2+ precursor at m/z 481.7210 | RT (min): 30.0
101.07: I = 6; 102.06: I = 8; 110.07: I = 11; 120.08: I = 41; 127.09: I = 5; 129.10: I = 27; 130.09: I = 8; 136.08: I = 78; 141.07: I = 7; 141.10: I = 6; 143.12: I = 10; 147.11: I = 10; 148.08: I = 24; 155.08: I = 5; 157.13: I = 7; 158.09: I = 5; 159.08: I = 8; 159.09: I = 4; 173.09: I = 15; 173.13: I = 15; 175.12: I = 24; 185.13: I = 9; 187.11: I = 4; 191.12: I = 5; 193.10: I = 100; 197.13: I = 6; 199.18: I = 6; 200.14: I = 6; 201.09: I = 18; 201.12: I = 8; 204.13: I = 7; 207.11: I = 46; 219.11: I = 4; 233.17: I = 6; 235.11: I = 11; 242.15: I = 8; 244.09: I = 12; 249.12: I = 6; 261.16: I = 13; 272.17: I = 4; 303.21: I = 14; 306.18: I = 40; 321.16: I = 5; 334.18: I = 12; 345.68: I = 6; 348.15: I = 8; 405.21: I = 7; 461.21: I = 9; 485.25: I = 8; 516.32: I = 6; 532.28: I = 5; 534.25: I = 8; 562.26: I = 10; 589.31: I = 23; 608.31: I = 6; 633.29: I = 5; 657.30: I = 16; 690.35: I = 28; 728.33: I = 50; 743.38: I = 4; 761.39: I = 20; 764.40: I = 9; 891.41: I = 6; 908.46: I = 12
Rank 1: AYAD(+57.02)FYR (fairly high)
Modifications: carbamidomethylation on D4
Mass error: -2.0 ppm
Bonds covered: 5 of 6
Protein's organism: Equus caballus
Measured neutral mass: 961.427 Da
Interpreted peaks: 120.08 Imm-F; 136.08 Imm-Y; 158.09 y1-17; 175.12 y1; 207.11 a2; 235.11 b2; 321.16 y2-17; 485.25 y3; 657.30 y4; 728.33 y5; 891.41 y6

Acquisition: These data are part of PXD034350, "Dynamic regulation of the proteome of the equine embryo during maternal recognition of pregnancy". Sample species: Equus caballus. The study examines how the proteome and transcriptome of the equine embryo change during maternal recognition of pregnancy. Embryos were collected by uterine flushing from mares on days 10 to 13 after ovulation, and proteins were compared mainly between small (≤5 mm) and large (≥7 mm) embryos. Sample details: material: embryo (conceptus). Protease used: trypsin. Peptides were fragmented with HCD and the spectra were recorded on Q Exactive HF.